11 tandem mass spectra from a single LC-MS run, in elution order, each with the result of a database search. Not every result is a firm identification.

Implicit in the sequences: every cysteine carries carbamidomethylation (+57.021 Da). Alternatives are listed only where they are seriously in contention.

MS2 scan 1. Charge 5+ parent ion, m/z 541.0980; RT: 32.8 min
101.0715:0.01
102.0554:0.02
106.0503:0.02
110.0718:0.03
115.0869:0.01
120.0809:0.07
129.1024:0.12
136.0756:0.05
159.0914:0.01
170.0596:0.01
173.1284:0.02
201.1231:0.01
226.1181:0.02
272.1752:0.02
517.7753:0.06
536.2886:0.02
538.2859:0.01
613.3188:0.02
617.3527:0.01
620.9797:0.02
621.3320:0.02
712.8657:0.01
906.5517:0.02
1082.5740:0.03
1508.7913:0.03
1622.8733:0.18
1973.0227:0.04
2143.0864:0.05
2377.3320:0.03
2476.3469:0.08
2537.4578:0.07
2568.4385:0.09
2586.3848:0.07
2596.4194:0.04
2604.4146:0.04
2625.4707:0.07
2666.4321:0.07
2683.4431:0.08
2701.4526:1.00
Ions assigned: [(106.0503, "y(1) +S"), (2476.3469, "y(21)"), (2604.4146, "y(22) +Q"), (226.1181, "b(2) +PQ"), (2596.4194, "b(22)"), (2586.3848, "y(22)-H2O"), (2568.4385, "a(22)"), (2701.4526, "precursor"), (101.0715, "imm Q"), (102.0554, "imm E"), (120.0809, "imm F")]
Candidate: PQIQKVKSQEREQIKSLNDKFAS
Reliability: 60%

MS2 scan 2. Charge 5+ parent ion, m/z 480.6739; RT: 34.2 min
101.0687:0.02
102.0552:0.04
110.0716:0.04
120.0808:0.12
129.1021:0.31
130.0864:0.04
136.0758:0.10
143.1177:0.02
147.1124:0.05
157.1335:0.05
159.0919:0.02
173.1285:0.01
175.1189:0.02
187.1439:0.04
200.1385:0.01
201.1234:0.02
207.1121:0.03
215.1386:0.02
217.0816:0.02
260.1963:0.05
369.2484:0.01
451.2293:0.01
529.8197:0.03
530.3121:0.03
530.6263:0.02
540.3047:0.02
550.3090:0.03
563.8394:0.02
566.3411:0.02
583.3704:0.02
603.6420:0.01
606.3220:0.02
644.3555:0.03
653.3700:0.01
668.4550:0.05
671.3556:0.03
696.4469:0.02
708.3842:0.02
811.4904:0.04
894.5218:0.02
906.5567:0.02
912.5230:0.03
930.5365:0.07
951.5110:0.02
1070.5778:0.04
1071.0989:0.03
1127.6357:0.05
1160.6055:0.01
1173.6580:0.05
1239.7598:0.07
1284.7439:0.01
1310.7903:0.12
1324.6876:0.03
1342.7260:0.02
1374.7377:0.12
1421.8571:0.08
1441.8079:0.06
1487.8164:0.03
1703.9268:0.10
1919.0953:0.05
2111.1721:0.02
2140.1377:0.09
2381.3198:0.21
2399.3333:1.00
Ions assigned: [(147.1124, "y(1) +K"), (260.1963, "y(2) +L"), (930.5365, "y(8)"), (529.8197, "y(9)++ +K"), (1173.6580, "y(10) +D"), (644.3555, "y(11)++ +N"), (1374.7377, "y(12) +S"), (1487.8164, "y(13) +L"), (606.3220, "y(16)+++ +LDT"), (583.3704, "b(5)"), (696.4469, "b(6) +L"), (811.4904, "b(7) +D"), (912.5230, "b(8) +T"), (671.3556, "b(12)++"), (2140.1377, "b(19)"), (1070.5778, "b(19)++"), (129.1021, "y(1)-H2O"), (130.0864, "y(1)-NH3"), (566.3411, "b(5)-NH3"), (894.5218, "b(8)-H2O"), (1324.6876, "b(12)-NH3"), (157.1335, "a(2)"), (668.4550, "a(6)"), (2399.3333, "precursor"), (102.0552, "imm E")]
Candidate: ALRKNLDTLSNDKGRLQSELK
Reliability: 99%

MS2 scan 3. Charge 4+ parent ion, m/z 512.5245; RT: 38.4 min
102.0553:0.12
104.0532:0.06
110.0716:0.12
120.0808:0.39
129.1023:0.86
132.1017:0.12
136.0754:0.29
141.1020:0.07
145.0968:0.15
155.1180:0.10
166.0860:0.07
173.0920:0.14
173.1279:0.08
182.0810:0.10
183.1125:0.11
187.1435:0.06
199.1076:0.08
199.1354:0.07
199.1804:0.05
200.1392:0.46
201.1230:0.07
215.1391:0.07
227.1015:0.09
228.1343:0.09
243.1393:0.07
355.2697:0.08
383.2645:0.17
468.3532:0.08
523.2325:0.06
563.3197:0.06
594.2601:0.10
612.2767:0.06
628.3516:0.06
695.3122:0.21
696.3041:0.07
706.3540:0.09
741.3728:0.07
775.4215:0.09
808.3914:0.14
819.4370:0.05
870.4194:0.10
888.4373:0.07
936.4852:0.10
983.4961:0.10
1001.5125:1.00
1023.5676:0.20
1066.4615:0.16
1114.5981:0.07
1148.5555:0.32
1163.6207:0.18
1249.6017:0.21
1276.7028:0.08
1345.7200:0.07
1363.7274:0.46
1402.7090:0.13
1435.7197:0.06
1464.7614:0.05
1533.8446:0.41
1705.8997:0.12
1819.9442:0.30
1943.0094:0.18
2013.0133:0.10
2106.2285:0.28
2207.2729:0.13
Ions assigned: [(132.1017, "y(1) +L"), (775.4215, "y(6)"), (1001.5125, "y(8) +PE"), (1114.5981, "y(9) +L"), (1435.7197, "y(12) +SSF"), (1705.8997, "y(15) +AAK"), (1819.9442, "y(16) +N"), (228.1343, "b(2) +NI"), (983.4961, "y(8)-H2O"), (200.1392, "a(2)"), (741.3728, "internal-PEEEKK"), (102.0553, "imm E"), (120.0808, "imm F")]
Candidate: NINAAKSSFLPEEEKKEL
Reliability: 90%

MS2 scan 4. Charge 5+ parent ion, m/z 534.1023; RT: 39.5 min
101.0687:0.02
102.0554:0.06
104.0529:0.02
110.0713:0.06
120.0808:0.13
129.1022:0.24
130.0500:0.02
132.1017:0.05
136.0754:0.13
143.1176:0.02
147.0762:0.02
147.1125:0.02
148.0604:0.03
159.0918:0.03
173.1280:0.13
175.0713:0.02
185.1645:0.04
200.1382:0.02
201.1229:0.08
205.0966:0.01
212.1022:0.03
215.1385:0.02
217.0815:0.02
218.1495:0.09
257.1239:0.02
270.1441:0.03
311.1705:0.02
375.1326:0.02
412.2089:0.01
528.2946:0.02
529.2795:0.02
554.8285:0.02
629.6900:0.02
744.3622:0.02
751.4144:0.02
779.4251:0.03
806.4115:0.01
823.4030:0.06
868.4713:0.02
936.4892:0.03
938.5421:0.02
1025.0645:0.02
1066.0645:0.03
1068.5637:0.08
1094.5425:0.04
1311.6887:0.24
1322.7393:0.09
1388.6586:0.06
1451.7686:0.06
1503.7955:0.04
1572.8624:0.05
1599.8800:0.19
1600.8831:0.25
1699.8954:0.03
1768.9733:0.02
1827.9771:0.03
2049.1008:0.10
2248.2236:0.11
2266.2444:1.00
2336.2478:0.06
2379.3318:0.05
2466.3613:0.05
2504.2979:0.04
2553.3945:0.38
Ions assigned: [(147.1125, "y(1) +K"), (218.1495, "y(2) +A"), (1311.6887, "y(12)"), (1699.8954, "y(15) +FLQ"), (1827.9771, "y(16) +K"), (2266.2444, "y(20)"), (2379.3318, "y(21) +L"), (2466.3613, "y(22) +S"), (2553.3945, "y(23) +S"), (201.1229, "b(2) +IS"), (129.1022, "y(1)-H2O"), (200.1382, "y(2)-H2O"), (2248.2236, "y(20)-H2O"), (270.1441, "b(3)-H2O"), (173.1280, "a(2)"), (147.0762, "internal-SS-CO"), (175.0713, "internal-SS"), (212.1022, "internal-PN"), (311.1705, "internal-PNV"), (104.0529, "imm M"), (120.0808, "imm F")]
Candidate: ISSLPNVKKFLQPGSQRKPPMDAK
Reliability: 90%

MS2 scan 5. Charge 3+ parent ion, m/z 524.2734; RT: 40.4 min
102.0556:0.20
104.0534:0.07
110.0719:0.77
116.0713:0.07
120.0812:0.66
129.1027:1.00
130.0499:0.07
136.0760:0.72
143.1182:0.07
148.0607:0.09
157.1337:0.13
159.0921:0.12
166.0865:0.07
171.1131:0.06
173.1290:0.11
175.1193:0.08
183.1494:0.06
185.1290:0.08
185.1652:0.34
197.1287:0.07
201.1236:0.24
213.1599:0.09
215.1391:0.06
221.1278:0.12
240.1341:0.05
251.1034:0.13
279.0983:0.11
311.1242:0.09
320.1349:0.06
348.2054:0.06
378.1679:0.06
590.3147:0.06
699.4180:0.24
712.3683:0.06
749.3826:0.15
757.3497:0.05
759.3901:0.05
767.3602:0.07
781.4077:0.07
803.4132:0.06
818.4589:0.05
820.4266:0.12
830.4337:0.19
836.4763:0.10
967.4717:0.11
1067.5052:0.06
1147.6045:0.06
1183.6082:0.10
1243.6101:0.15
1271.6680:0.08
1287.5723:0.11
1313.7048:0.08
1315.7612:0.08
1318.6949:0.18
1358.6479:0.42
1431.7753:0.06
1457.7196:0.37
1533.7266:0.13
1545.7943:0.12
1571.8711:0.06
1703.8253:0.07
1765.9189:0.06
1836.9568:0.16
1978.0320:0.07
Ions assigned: [(148.0607, "y(1) +E"), (311.1242, "y(2) +Y"), (781.4077, "y(6)"), (967.4717, "y(8) +AD"), (1243.6101, "y(10) +YI"), (1358.6479, "y(11) +D"), (1457.7196, "y(12) +V"), (213.1599, "b(2) +IV"), (712.3683, "b(12)++"), (130.0499, "y(1)-H2O"), (185.1652, "a(2)"), (378.1679, "internal-VDY"), (102.0556, "imm E"), (136.0760, "imm Y")]
Candidate: IVDYIADKKDVYE
Reliability: 99%

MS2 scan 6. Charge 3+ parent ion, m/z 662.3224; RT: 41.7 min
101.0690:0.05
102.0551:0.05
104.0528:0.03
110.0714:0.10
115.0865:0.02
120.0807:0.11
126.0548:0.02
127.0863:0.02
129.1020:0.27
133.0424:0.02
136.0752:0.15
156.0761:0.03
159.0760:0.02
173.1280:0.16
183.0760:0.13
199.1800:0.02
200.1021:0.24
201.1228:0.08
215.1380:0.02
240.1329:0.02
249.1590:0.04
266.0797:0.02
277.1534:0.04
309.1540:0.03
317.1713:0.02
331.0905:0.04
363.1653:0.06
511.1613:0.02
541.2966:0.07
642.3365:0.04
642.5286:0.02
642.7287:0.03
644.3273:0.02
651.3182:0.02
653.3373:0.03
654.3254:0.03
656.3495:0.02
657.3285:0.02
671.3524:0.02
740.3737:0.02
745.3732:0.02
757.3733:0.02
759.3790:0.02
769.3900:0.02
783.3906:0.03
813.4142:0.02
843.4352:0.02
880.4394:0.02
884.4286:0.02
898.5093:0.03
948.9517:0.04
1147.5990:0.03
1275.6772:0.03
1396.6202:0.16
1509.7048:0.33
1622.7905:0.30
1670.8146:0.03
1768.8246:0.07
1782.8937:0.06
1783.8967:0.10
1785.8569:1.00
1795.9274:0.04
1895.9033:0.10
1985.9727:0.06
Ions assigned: [(266.0797, "y(2) +CS"), (511.1613, "y(5) +GMG"), (1396.6202, "y(13)"), (1509.7048, "y(14) +I"), (1622.7905, "y(15) +L"), (1785.8569, "y(16) +Y"), (200.1021, "b(2) +AQ"), (363.1653, "b(3) +Y"), (1768.8246, "y(16)-NH3"), (884.4286, "y(16)-H2O++"), (1895.9033, "y(17)-H2O"), (948.9517, "y(17)-NH3++"), (183.0760, "b(2)-NH3"), (173.1280, "internal-LS-CO"), (201.1228, "internal-LS"), (249.1590, "internal-YL-CO"), (277.1534, "internal-YL"), (101.0690, "imm Q"), (102.0551, "imm E"), (104.0528, "imm M"), (133.0424, "imm C(cam)"), (136.0752, "imm Y")]
Candidate: AQYLINARLSSEKGMGCS
Reliability: 90%

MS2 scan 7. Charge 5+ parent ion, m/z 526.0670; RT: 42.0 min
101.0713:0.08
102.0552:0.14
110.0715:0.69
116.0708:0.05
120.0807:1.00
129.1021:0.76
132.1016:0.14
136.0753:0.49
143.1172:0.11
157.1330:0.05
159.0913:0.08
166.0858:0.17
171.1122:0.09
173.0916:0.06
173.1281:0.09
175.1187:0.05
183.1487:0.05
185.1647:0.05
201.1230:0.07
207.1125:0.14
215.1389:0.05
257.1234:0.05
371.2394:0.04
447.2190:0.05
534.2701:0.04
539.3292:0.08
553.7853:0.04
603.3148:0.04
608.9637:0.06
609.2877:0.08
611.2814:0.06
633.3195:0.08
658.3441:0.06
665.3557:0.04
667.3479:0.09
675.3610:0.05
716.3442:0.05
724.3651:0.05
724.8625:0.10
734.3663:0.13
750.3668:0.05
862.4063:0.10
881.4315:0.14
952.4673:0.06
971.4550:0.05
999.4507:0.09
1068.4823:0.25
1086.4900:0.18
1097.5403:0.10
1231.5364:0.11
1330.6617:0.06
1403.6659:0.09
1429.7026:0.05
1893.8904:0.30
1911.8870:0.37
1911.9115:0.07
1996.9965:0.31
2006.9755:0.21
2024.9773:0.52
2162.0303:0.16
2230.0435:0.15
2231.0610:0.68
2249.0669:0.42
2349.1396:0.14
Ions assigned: [(132.1016, "y(1) +L"), (675.3610, "b(6)"), (1097.5403, "b(10)"), (608.9637, "b(17)+++"), (1911.9115, "b(18) +S"), (2024.9773, "b(19) +L"), (2162.0303, "b(20) +H"), (2249.0669, "b(21) +S"), (750.3668, "b(21)+++"), (1893.8904, "b(18)-H2O"), (2006.9755, "b(19)-H2O"), (2231.0610, "b(21)-H2O"), (1996.9965, "a(19)"), (173.1281, "internal-SL-CO"), (201.1230, "internal-SL"), (102.0552, "imm E"), (110.0715, "imm H"), (120.0807, "imm F")]
Candidate: FRGGEKVGEHNGGRDLDSLHSFVL
Reliability: 90%

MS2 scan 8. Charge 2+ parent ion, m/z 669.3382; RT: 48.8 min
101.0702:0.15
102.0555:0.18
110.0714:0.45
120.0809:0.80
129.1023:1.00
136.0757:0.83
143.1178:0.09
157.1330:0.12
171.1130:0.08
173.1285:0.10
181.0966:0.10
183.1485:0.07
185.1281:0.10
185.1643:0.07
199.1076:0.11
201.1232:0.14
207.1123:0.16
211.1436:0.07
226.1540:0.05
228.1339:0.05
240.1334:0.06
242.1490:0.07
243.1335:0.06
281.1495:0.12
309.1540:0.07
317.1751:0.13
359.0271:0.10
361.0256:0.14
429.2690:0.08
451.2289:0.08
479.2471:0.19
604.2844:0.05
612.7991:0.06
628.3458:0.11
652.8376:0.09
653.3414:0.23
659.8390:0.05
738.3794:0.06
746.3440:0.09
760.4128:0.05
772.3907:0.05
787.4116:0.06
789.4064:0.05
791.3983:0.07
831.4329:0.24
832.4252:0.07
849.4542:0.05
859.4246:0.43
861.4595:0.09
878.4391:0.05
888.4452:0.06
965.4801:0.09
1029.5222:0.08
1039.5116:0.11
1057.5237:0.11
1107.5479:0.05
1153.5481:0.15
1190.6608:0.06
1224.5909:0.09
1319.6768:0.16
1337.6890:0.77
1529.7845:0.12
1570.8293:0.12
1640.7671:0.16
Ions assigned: [(281.1495, "y(2) +YV"), (479.2471, "y(4) +PT"), (965.4801, "y(8)"), (1153.5481, "y(10) +GM"), (1224.5909, "y(11) +A"), (612.7991, "y(11)++"), (185.1281, "b(2) +IA"), (242.1490, "b(3) +G"), (746.3440, "b(7)"), (859.4246, "b(8) +I"), (1057.5237, "b(10) +PT"), (604.2844, "y(11)-NH3++"), (1039.5116, "b(10)-H2O"), (157.1330, "a(2)"), (831.4329, "a(8)"), (136.0757, "imm Y")]
Candidate: IAGMCRGIPTYV
Reliability: 99%

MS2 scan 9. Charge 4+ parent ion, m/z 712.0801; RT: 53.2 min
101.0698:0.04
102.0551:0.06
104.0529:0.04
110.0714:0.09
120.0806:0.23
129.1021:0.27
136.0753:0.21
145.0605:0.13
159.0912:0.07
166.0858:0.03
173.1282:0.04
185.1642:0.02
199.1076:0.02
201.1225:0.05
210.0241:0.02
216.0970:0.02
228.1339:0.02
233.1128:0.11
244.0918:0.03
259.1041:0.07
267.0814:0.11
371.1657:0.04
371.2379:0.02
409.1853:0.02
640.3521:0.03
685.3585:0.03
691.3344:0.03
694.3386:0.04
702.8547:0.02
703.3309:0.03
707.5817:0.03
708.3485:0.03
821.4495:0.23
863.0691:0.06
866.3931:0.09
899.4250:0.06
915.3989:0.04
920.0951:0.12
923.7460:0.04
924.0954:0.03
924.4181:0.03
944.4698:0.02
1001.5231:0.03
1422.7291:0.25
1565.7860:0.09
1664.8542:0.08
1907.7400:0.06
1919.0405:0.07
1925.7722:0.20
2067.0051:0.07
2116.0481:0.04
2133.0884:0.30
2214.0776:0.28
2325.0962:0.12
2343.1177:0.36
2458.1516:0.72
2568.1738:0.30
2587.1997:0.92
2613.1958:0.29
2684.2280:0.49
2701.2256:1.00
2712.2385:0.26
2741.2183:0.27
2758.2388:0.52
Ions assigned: [(233.1128, "y(2) +VD"), (821.4495, "y(7)"), (1565.7860, "y(13)"), (1664.8542, "y(14) +V"), (2067.0051, "y(17) +RDM"), (2214.0776, "y(18) +F"), (2343.1177, "y(19) +E"), (2458.1516, "y(20) +D"), (2587.1997, "y(21) +E"), (863.0691, "y(21)+++"), (2701.2256, "y(22) +N"), (2758.2388, "y(23) +G"), (920.0951, "y(23)+++"), (145.0605, "b(2) +SG"), (259.1041, "b(3) +N"), (1925.7722, "b(16)"), (2613.1958, "b(22)"), (2712.2385, "b(23) +V"), (2325.0962, "y(19)-H2O"), (2684.2280, "y(22)-NH3"), (2741.2183, "y(23)-NH3"), (1907.7400, "b(16)-H2O"), (707.5817, "precursor-H2O++++"), (173.1282, "internal-VT-CO"), (201.1225, "internal-VT"), (216.0970, "internal-NE-CO"), (244.0918, "internal-NE"), (102.0551, "imm E"), (104.0529, "imm M"), (120.0806, "imm F"), (136.0753, "imm Y")]
Candidate: SGNEDEFRDMVTRCNNVGVRIYVD
Reliability: 99%

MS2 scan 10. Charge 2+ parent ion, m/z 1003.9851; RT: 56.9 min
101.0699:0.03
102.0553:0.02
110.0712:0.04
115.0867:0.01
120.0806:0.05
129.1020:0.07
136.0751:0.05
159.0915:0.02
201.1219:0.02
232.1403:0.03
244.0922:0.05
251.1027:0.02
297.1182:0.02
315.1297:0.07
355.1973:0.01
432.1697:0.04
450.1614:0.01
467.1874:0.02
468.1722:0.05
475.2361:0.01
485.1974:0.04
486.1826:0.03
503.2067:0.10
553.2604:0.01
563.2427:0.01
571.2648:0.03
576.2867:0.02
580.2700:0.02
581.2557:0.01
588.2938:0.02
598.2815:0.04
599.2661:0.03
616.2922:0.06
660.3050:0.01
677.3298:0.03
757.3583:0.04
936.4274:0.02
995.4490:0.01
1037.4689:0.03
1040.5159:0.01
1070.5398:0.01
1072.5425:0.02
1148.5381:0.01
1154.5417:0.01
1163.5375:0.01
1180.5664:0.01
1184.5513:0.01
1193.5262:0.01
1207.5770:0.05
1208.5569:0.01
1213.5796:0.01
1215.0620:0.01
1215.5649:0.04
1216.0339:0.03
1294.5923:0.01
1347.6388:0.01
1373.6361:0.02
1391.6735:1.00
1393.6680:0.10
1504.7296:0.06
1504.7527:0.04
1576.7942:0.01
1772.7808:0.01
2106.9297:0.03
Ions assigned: [(232.1403, "y(2) +GR"), (475.2361, "y(4) +GW"), (576.2867, "y(5) +T"), (677.3298, "y(6) +T"), (936.4274, "y(8) +CV"), (1037.4689, "y(9) +T"), (1207.5770, "y(11) +GL"), (1294.5923, "y(12) +S"), (1391.6735, "y(13) +P"), (1504.7527, "y(14) +L"), (432.1697, "b(4)"), (503.2067, "b(5) +A"), (616.2922, "b(6) +L"), (660.3050, "y(6)-NH3"), (1373.6361, "y(13)-H2O"), (485.1974, "b(5)-H2O"), (486.1826, "b(5)-NH3"), (598.2815, "b(6)-H2O"), (599.2661, "b(6)-NH3"), (588.2938, "a(6)"), (995.4490, "precursor-NH3++"), (201.1219, "internal-VT"), (244.0922, "internal-NE"), (297.1182, "internal-NEA-H2O"), (315.1297, "internal-NEA"), (355.1973, "internal-LPSG"), (102.0553, "imm E"), (159.0915, "imm W")]
Candidate: STNEALPSGLTCVTTGWGR
Reliability: 99%

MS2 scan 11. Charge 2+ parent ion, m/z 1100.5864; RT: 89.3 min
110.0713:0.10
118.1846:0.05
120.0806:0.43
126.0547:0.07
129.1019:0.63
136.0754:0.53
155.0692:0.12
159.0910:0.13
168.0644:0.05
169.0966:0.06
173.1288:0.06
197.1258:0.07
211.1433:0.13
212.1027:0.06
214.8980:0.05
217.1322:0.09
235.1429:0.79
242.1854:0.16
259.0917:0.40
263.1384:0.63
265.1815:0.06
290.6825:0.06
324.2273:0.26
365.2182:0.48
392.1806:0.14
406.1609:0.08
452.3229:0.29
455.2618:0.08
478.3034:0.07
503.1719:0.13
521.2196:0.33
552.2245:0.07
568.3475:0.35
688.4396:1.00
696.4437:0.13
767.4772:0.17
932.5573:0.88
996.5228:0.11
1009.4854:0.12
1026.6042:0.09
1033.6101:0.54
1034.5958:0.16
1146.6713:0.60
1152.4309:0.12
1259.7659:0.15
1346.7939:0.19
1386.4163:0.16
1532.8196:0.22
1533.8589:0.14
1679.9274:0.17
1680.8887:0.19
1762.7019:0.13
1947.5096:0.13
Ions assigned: [(365.2182, "y(3) +KAF"), (478.3034, "y(4) +L"), (688.4396, "y(6) +PL"), (932.5573, "y(8) +PF"), (1033.6101, "y(9) +T"), (1146.6713, "y(10) +L"), (1259.7659, "y(11) +L"), (1346.7939, "y(12) +S"), (1679.9274, "y(15) +FDA"), (263.1384, "b(2) +YV"), (392.1806, "b(3) +E"), (521.2196, "b(4) +E"), (235.1429, "a(2)"), (211.1433, "internal-PL"), (242.1854, "internal-LK"), (259.0917, "internal-EE"), (324.2273, "internal-PLL"), (406.1609, "internal-EEF"), (452.3229, "internal-PLLK"), (455.2618, "internal-PFPL"), (568.3475, "internal-PFPLL"), (696.4437, "internal-PFPLLK"), (120.0806, "imm F"), (136.0754, "imm Y")]
Candidate: YVEEFDASLLTPFPLLKAF
Reliability: 99%

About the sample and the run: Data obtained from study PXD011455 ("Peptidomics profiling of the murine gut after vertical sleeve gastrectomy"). The sample material stems from Mus musculus. Note that the peptides were measured with no protease digestion. Instrument | Q Exactive.